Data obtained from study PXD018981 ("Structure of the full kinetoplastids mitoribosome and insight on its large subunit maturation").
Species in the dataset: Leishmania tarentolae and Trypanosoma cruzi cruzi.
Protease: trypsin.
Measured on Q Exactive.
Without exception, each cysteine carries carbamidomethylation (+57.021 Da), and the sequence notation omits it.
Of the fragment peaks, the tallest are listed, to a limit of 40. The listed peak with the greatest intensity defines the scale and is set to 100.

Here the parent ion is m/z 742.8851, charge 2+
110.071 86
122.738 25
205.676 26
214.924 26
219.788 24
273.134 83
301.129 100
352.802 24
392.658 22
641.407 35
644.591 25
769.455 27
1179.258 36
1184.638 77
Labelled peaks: y5 = 641.407; y6 +Q = 769.455; y10 = 1184.638; b2 +HY = 301.129; a2 = 273.134; Imm-H = 110.071
Proposed peptide: HYSDNVQPLRQK
ID confidence: 0.90
Runners-up: none
Modified residues: none
Molecular formula: C64H101N21O20
Theoretical neutral mass: 1483.7532 Da
Error: +1.7 ppm
Share of listed intensity explained: 66%
Precursor neutral mass: 1483.756 Da
Order not shown by the fragments: H1-Y2, S3-V6, P8-K12